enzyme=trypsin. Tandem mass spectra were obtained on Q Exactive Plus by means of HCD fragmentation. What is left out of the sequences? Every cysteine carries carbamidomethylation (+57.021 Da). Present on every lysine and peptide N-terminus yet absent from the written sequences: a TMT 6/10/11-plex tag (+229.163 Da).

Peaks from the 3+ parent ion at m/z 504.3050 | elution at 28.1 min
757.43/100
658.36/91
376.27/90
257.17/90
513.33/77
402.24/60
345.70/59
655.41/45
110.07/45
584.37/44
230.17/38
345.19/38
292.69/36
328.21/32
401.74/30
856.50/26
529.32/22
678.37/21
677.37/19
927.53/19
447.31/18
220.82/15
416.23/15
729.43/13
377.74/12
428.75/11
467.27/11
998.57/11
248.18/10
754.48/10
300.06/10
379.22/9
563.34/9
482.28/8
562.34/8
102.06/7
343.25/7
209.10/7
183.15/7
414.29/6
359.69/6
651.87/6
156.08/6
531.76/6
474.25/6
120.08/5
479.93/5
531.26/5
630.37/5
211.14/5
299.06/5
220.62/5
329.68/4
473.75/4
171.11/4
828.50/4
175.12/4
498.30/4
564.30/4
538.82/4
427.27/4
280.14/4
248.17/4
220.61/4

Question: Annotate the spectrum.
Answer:
* 376.27 = y1
* 513.33 = y2
* 257.17 = y2 2+
* 584.37 = y3
* 292.69 = y3 2+
* 655.41 = y4
* 328.21 = y4 2+
* 754.48 = y5
* 377.74 = y5 2+
* 427.27 = y6 2+
* 343.25 = b1
* 414.29 = b2
* 529.32 = b3
* 658.36 = b4
* 757.43 = b5
* 856.50 = b6
* 927.53 = b7
* 998.57 = b8
* 630.37 = a4
* 729.43 = a5
* 828.50 = a6
* 498.30 = prec-H2O 3+
* 171.11 = internal-VA
* 209.10 = internal-AH
* 280.14 = internal-AAH
* 102.06 = E immonium
* 110.07 = H immonium
* 230.17 = intact tag

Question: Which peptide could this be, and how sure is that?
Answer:
1. LADEVVAAHK (confidence 99%)

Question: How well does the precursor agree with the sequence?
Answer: The error is +0.7 ppm relative to the theoretical m/z of 504.3046.